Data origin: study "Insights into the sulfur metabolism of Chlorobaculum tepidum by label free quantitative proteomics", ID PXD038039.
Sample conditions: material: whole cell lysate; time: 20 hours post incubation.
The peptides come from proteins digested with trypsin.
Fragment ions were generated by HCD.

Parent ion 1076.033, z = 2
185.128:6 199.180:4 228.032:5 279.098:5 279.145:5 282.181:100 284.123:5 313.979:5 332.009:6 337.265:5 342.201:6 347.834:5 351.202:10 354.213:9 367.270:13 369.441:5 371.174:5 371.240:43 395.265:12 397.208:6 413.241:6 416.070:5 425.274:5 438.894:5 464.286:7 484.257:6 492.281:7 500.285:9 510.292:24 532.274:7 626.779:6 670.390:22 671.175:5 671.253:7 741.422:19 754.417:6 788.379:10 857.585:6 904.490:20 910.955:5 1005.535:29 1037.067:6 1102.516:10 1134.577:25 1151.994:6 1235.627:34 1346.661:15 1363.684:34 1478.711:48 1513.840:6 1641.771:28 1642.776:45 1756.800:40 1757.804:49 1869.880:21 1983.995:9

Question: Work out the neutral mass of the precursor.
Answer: Take the m/z, subtract 1.00728, multiply what remains by 2, and you get 2150.051 Da.

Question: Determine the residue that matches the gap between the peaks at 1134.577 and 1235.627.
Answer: The spacing of 101.050 matches threonine (T), whose residue mass is 101.048.

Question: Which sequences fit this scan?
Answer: PALLDYDQTETYAGIEPVR
Estimated confidence: 0.99

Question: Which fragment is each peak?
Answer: 371.240 is y(3) +PVR | 500.285 is y(4) +E | 670.390 is y(6) +GI | 741.422 is y(7) +A | 904.490 is y(8) +Y | 1005.535 is y(9) +T | 1134.577 is y(10) +E | 1235.627 is y(11) +T | 1363.684 is y(12) +Q | 1478.711 is y(13) +D | 1641.771 is y(14) +Y | 1756.800 is y(15) +D | 1869.880 is y(16) +L | 282.181 is b(3) +PAL | 395.265 is b(4) +L | 510.292 is b(5) +D | 788.379 is b(7) +YD | 354.213 is y(3)-NH3 | 1346.661 is y(12)-NH3 | 492.281 is b(5)-H2O | 367.270 is a(4) | 185.128 is int(AL) | 279.098 is int(DY) | 342.201 is int(LLD) | 397.208 is int(GIEP) | 413.241 is int(ALLD) | 1642.776 is y(14) M+1 | 1757.804 is y(15) M+1

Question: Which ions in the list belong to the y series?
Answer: y3, y4, y6, y7, y8, y9, y10, y11, y12, y13, y14, y15 and y16.